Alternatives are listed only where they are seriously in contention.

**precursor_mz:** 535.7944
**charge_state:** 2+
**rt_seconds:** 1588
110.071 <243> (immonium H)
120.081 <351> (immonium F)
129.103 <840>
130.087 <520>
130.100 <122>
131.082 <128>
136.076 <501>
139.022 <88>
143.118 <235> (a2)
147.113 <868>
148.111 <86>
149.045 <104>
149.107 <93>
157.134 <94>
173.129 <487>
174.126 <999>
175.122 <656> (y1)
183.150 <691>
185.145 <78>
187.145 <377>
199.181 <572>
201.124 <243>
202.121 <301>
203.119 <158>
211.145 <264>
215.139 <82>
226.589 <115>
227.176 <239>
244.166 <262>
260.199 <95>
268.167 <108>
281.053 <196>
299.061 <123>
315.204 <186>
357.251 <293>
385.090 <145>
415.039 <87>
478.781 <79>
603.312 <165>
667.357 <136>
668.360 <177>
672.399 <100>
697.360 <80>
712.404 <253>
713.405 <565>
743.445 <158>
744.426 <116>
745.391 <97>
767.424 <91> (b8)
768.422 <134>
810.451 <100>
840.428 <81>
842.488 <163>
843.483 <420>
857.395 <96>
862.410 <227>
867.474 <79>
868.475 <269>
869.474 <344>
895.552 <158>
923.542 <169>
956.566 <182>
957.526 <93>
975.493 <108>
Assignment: GLAFLHGAER
Match probability: 50%
Alternatives: GAAGRRSGGGPK (15%)

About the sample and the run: Sample: Arabidopsis thaliana. Sample conditions: strain: Col-0; genotype: wild type; treatment: 15N metabolic labelling. Proteins were cut into peptides with trypsin. The peptide ions were fragmented by HCD; the mass spectrometer was Orbitrap Exploris 240.